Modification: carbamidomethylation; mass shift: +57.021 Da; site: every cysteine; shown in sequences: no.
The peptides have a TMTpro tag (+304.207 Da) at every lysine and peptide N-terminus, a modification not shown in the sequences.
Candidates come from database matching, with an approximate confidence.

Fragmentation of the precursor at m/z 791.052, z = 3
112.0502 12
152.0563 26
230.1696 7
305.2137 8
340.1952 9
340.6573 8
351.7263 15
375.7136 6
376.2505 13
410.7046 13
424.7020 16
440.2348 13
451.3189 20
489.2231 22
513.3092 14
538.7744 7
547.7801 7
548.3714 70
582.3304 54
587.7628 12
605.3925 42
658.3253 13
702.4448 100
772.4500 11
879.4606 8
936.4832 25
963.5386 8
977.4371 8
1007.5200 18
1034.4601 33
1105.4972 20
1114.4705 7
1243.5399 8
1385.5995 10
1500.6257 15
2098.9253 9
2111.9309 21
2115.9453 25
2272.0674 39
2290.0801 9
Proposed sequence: AHS(ph)PAEGASSESSSPGPK (0.99)
Elemental formula: C84[13C]14H158N23[15N]4O38P | Calculated mass: 2370.1350 Da | Share of listed intensity explained: 71% | Backbone bonds with an ion: 12 of 17 | Neutral mass: 2370.134 Da | Stretches of unproven order: P4-A5, S9-E11
Peak labels:
mz,ion
305.2137,intact tag
340.1952,b4-H3PO4^2+
340.6573,b3^2+
351.7263,y4^2+
375.7136,b5-H3PO4^2+
376.2505,b1
424.7020,b5^2+
440.2348,b6-H3PO4^2+
451.3189,y1
489.2231,b6^2+
513.3092,b2
547.7801,b9-H3PO4^2+
548.3714,y2
582.3304,b3-H3PO4
587.7628,b9-H2O^2+
605.3925,y3
702.4448,y4
772.4500,y5-NH3
879.4606,b6-H3PO4
936.4832,b7-H3PO4
963.5386,y7
977.4371,b6
1007.5200,b8-H3PO4
1034.4601,b7
1105.4972,b8

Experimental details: Sample: Mus musculus. The proteins underwent trypsin digestion. The data come from Orbitrap Fusion Lumos.